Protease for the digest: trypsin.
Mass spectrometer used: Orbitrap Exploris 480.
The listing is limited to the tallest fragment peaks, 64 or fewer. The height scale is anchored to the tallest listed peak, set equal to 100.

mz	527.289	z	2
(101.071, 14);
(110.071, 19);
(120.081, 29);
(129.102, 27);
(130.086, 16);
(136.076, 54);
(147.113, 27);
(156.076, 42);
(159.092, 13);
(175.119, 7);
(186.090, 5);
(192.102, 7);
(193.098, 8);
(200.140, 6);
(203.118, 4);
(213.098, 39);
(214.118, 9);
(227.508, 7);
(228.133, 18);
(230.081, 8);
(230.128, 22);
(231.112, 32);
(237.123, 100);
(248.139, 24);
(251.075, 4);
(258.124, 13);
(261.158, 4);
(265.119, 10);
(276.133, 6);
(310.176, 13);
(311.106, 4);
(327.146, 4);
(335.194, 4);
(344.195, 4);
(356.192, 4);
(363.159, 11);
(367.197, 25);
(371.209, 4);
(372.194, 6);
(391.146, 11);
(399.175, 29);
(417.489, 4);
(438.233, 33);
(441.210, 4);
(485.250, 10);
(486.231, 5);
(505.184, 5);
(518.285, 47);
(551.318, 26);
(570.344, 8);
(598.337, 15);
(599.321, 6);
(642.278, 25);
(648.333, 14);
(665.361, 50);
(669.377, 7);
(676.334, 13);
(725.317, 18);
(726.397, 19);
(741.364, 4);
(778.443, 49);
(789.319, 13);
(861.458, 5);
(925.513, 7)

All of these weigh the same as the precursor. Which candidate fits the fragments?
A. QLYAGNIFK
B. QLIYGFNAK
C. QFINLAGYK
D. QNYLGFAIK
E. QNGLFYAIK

It is C, QFINLAGYK.

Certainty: secure
Labelled peaks:
imm Y 136.076
y6 665.361
y7 778.443
p-18^2 518.285
y4 438.233
imm F 120.081
y1 147.113
y1-18 129.102
y5 551.318
y3 367.197
a2 248.139
b7-18 726.397
int IN 228.133
y1-17 130.086
b5-18 598.337
a1 101.071
y6-17 648.333
b2-18 258.124
y2 310.176
b4-18 485.250
b6-18 669.377
y8 925.513
b2 276.133
int IN-28 200.140
b5-17 599.321
b3-17 372.194
b4-17 486.231
b3-18 371.209
int NLAG 356.192
int FI 261.158